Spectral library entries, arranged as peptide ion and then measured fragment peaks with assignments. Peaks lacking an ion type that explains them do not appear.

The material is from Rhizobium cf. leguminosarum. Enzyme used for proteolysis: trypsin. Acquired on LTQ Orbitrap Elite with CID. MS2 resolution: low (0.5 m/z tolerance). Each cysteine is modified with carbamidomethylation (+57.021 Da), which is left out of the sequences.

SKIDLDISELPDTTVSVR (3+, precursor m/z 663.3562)
m/z: 874.28, RelativeIntensity: 100.0, label: y8 / m/z: 437.53, RelativeIntensity: 85.0, label: y8 2+ / m/z: 1001.37, RelativeIntensity: 46.0, label: b9 / m/z: 1114.46, RelativeIntensity: 45.1, label: b10 / m/z: 875.22, RelativeIntensity: 33.8, label: y8 isotope /
m/z: 557.66, RelativeIntensity: 28.8, label: b10 2+ / m/z: 1115.38, RelativeIntensity: 14.8, label: b10 isotope / m/z: 785.27, RelativeIntensity: 12.6, label: b7 / m/z: 501.16, RelativeIntensity: 12.2, label: b9 2+ / m/z: 494.10, RelativeIntensity: 12.1, label: y9 2+ /
m/z: 856.29, RelativeIntensity: 11.7, label: y8-H2O / m/z: 460.16, RelativeIntensity: 10.4, label: y4 / m/z: 561.18, RelativeIntensity: 10.1, label: y5 / m/z: 1002.23, RelativeIntensity: 9.9, label: b9 isotope / m/z: 544.11, RelativeIntensity: 8.8, label: y5-NH3 /
m/z: 764.83, RelativeIntensity: 8.5, label: b14 2+ / m/z: 602.12, RelativeIntensity: 8.2, label: y11 2+ / m/z: 777.26, RelativeIntensity: 7.3, label: y7 / m/z: 361.08, RelativeIntensity: 7.2, label: y3 / m/z: 786.25, RelativeIntensity: 4.2, label: b7 isotope /
m/z: 716.26, RelativeIntensity: 4.1, label: y13 2+ / m/z: 872.29, RelativeIntensity: 3.1, label: b8 / m/z: 545.09, RelativeIntensity: 3.0, label: y5-NH3 isotope / m/z: 987.38, RelativeIntensity: 2.4, label: y9 / m/z: 444.12, RelativeIntensity: 2.2, label: b4
Reliability: near certain

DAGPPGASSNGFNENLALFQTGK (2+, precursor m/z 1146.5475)
m/z: 1025.37, RelativeIntensity: 100.0, label: y20 2+ / m/z: 1053.54, RelativeIntensity: 91.7, label: y21 2+ / m/z: 580.18, RelativeIntensity: 28.9, label: y5 / m/z: 1726.82, RelativeIntensity: 24.0, label: y16 / m/z: 1438.72, RelativeIntensity: 22.7, label: y13 /
m/z: 1234.62, RelativeIntensity: 22.4, label: y11 / m/z: 693.26, RelativeIntensity: 20.5, label: y6 / m/z: 764.39, RelativeIntensity: 19.8, label: y7 / m/z: 1727.83, RelativeIntensity: 17.1, label: y16 isotope / m/z: 1439.74, RelativeIntensity: 16.0, label: y13 isotope /
m/z: 1639.80, RelativeIntensity: 14.7, label: y15 / m/z: 991.51, RelativeIntensity: 14.3, label: y9 / m/z: 1712.82, RelativeIntensity: 13.9, label: b18 / m/z: 1859.90, RelativeIntensity: 12.5, label: b19 / m/z: 1640.81, RelativeIntensity: 11.8, label: y15 isotope /
m/z: 1528.65, RelativeIntensity: 10.5, label: b16 / m/z: 1552.81, RelativeIntensity: 10.0, label: y14 / m/z: 1582.70, RelativeIntensity: 9.8, label: b17-NH3 / m/z: 877.44, RelativeIntensity: 9.7, label: y8 / m/z: 1713.75, RelativeIntensity: 9.5, label: b18 isotope /
m/z: 1599.64, RelativeIntensity: 9.2, label: b17 / m/z: 1553.78, RelativeIntensity: 9.1, label: y14 isotope / m/z: 1089.01, RelativeIntensity: 8.9, label: y22 2+ / m/z: 1842.82, RelativeIntensity: 8.3, label: b19-NH3 / m/z: 1058.37, RelativeIntensity: 8.3, label: b12 /
m/z: 1860.89, RelativeIntensity: 8.2, label: b19 isotope / m/z: 1695.83, RelativeIntensity: 8.2, label: b18-NH3 / m/z: 433.09, RelativeIntensity: 8.1, label: y4 / m/z: 1235.66, RelativeIntensity: 7.9, label: y11 isotope / m/z: 566.15, RelativeIntensity: 7.4, label: b7 /
m/z: 765.35, RelativeIntensity: 7.2, label: y7 isotope / m/z: 1529.71, RelativeIntensity: 7.1, label: b16 isotope / m/z: 1987.91, RelativeIntensity: 7.0, label: b20 / m/z: 1952.86, RelativeIntensity: 6.9, label: y19 isotope / m/z: 1600.72, RelativeIntensity: 6.8, label: b17 isotope /
m/z: 1511.64, RelativeIntensity: 6.1, label: b16-NH3 / m/z: 1381.71, RelativeIntensity: 5.9, label: y12 / m/z: 1301.49, RelativeIntensity: 5.8, label: b14 / m/z: 1694.81, RelativeIntensity: 5.7, label: b18-H2O / m/z: 694.33, RelativeIntensity: 5.2, label: y6 isotope /
m/z: 1951.98, RelativeIntensity: 5.0, label: y19 / m/z: 976.52, RelativeIntensity: 5.0, label: y19 2+ / m/z: 1797.89, RelativeIntensity: 4.9, label: y17 / m/z: 1709.75, RelativeIntensity: 4.9, label: y16-NH3 / m/z: 992.45, RelativeIntensity: 4.8, label: y9 isotope /
m/z: 581.18, RelativeIntensity: 4.4, label: y5 isotope / m/z: 854.27, RelativeIntensity: 4.4, label: b10 / m/z: 1843.84, RelativeIntensity: 4.4, label: b19-NH3 isotope / m/z: 1510.66, RelativeIntensity: 4.3, label: b16-H2O / m/z: 1855.84, RelativeIntensity: 3.9, label: y18 isotope /
m/z: 1583.64, RelativeIntensity: 3.9, label: b17-NH3 isotope / m/z: 1798.82, RelativeIntensity: 3.7, label: y17 isotope / m/z: 1283.45, RelativeIntensity: 3.7, label: b14-H2O / m/z: 836.26, RelativeIntensity: 3.6, label: b10-H2O / m/z: 1041.35, RelativeIntensity: 3.6, label: b12-NH3 /
m/z: 1040.39, RelativeIntensity: 3.5, label: b12-H2O / m/z: 878.39, RelativeIntensity: 3.4, label: y8 isotope / m/z: 1581.63, RelativeIntensity: 3.4, label: b17-H2O / m/z: 1415.57, RelativeIntensity: 3.3, label: b15 / m/z: 1841.88, RelativeIntensity: 3.1, label: b19-H2O /
m/z: 1302.54, RelativeIntensity: 3.0, label: b14 isotope / m/z: 1059.28, RelativeIntensity: 2.9, label: b12 isotope / m/z: 1854.89, RelativeIntensity: 2.9, label: y18
Reliability: near certain